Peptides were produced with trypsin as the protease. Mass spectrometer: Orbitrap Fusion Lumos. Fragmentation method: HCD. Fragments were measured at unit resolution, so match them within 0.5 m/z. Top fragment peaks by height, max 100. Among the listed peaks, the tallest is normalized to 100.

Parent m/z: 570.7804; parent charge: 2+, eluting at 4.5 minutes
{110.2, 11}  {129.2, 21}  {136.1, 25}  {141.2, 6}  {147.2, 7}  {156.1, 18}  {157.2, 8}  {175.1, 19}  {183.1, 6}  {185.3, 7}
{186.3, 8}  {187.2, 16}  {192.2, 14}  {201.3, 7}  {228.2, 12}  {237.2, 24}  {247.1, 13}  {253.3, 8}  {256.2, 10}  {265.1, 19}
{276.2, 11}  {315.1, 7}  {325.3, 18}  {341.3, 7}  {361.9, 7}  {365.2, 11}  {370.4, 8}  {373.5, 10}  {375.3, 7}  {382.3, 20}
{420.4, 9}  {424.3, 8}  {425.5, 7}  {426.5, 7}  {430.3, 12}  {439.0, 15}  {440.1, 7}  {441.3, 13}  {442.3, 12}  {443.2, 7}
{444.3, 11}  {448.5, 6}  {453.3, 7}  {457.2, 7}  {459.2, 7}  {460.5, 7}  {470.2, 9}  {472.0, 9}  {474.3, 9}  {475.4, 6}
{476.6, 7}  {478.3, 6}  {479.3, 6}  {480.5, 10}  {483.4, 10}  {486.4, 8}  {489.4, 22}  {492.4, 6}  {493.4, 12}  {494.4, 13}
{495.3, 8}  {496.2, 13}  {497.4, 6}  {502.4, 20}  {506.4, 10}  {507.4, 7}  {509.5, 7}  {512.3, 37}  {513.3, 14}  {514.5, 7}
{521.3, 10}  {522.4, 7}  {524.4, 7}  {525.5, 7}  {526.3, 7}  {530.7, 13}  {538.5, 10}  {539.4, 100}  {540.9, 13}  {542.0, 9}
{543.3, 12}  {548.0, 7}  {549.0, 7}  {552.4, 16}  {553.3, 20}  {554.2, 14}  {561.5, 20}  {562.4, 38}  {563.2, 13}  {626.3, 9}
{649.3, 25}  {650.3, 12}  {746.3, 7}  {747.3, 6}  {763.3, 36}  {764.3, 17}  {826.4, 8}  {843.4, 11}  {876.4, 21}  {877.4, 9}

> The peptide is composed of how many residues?
It contains 9 residues.

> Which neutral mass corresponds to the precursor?
The value is 1139.546 Da, the product of (m/z − 1.00728) and 2.

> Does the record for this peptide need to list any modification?
No, there is none to report.

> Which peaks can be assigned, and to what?
512.3 (y4) | 763.3 (y6) | 649.3 (y5) | 489.4 (y8^2) | 876.4 (y7) | 382.3 (y6^2) | 265.1 (b2) | 156.1 (y1) | 325.3 (y5^2) | 764.3 (y6 isotope) | 513.3 (y4 isotope) | 247.1 (b2-18) | 441.3 (y3) | 650.3 (y5 isotope) | 110.2 (Imm-H) | 877.4 (y7 isotope) | 474.3 (b4-18) | 746.3 (y6-17)

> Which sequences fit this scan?
YTINHAREH (secure)